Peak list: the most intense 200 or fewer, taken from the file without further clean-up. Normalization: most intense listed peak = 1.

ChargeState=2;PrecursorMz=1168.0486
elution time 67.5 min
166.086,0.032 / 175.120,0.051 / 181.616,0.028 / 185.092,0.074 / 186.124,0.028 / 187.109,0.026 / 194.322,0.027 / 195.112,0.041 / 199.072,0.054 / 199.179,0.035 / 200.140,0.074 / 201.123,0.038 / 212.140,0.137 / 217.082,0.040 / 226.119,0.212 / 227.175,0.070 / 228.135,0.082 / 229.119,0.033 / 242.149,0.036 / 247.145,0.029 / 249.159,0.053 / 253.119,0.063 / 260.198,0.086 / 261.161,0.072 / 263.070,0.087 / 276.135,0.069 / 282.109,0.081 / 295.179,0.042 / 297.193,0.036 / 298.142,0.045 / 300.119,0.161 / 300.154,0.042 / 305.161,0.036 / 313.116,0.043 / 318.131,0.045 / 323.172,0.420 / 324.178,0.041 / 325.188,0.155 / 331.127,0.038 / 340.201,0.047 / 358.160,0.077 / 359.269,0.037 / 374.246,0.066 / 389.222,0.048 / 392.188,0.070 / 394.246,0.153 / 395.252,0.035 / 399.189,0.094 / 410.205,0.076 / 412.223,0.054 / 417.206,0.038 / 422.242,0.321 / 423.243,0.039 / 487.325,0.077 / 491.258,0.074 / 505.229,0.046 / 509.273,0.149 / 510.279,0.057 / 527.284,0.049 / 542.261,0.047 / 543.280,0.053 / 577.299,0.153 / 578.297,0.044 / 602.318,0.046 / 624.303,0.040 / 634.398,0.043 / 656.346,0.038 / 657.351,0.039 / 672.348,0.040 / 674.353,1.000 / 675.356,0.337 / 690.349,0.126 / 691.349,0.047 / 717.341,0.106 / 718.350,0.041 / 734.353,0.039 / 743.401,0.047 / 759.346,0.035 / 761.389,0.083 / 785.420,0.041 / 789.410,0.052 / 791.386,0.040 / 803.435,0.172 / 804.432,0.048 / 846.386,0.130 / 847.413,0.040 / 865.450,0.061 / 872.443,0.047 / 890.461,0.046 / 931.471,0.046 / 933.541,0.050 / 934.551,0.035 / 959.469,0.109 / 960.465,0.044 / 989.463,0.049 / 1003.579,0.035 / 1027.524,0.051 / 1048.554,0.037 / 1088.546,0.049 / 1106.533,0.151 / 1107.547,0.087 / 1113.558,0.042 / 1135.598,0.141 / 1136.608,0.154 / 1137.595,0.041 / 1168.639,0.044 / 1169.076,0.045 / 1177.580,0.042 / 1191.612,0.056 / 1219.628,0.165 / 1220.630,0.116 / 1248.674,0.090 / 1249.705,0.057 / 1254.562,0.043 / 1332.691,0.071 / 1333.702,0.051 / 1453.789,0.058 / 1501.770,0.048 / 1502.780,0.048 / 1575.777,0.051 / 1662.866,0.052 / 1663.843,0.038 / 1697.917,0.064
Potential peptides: {"IYDM(ox)DNDGFISN(deam)GELFQVLK": 0.85}
Mods: oxidation on M4 and deamidation on N12; Chemical formula: C104H155N23O36S; Error: +4.3 ppm; Explained intensity: 9%; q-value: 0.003; Measured neutral mass: 2334.083 Da; Order not fixed by the main ion series: I1-D3, M4-F9, G13-L15, L19-K20
Annotated peaks:
a2 249.159
y2 260.198
y3 359.269
b3 392.188
y4 487.325
y5 634.398
y8 933.541
y8 isotope 934.551
y9 1048.554
y10 1135.598
y10 isotope 1136.608
y11 1248.674
y15-H2O 1663.843

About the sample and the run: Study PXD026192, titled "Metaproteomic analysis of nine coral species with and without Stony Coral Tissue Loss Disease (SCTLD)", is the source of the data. The sample: organism: Pseudodiploria clivosa; material: coral nubbin (tissue with skeleton). Proteins were subjected to digestion with trypsin. Note that the instrument was Orbitrap Fusion Lumos.